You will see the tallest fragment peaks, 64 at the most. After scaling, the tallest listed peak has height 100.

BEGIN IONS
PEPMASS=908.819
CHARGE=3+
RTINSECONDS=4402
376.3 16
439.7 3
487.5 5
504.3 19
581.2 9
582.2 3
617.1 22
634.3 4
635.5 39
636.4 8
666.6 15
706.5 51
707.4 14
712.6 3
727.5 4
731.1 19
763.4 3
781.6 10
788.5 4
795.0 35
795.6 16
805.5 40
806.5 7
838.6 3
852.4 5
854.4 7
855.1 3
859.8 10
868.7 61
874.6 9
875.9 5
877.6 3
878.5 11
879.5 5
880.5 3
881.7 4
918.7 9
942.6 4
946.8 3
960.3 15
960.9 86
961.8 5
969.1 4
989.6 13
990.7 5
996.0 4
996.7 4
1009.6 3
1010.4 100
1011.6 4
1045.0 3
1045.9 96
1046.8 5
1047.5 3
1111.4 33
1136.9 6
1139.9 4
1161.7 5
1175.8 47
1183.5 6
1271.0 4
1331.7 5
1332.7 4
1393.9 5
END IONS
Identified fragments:
376.3	y(1) +K[TMT6plex]
504.3	y(2) +Q
635.5	y(3) +M
706.5	y(4) +A
805.5	y(5) +V
918.7	y(6) +L
989.6	y(7) +A
1393.9	y(10) +EQF
634.3	b(4)
763.4	b(5) +E
878.5	b(6) +D
1161.7	b(9) +PAD
581.2	b(9)^2
617.1	b(10)^2 +A
1331.7	b(11) +V
666.6	b(11)^2
731.1	b(12)^2 +E
795.0	b(13)^2 +Q
868.7	b(14)^2 +F
960.9	b(16)^2 +AL
1010.4	b(17)^2 +V
1111.4	b(19)^2 +AM
788.5	y(5)-NH3
859.8	b(14)-H2O^2
1045.9	b(18)^2 or y(17)^2
636.4	y(3)+i
707.4	y(4)+i
806.5	y(5)+i
879.5	b(6)+i
990.7	y(7)+i
1332.7	b(11)+i
Peptide matches:
1. [TMT6plex]-VAPHEDPADAVEQFALVAMQK[TMT6plex] | 99%
Molecular formula: C116[13C]8H196N28[15N]2O36S
Intensity explained: 78%
Bonds covered: 15 of 20
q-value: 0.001
Protein match: Uncharacterized protein (PECAL_2P06750, A0A8J2S8K7)
Protein's organism: Pelagomonas calceolata
Measured neutral mass: 2723.435 Da
Residues whose order the peaks leave open: V1-H4, P7-D9

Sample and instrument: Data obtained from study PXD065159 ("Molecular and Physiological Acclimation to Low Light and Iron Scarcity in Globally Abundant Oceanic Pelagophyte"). Source organism: Pelagomonas calceolata. Conditions of this sample: strain: CCMP1756; material: cells; medium: Aquil synthetic seawater; mixed conditions: iron replete, deplete and resupply at high and low light, day and night, plus pooled reference; fraction: 10. Enzyme: trypsin. The instrument was LTQ Orbitrap Velos, and the fragmentation method was CID. Expect fragment mass errors of up to 0.5 m/z.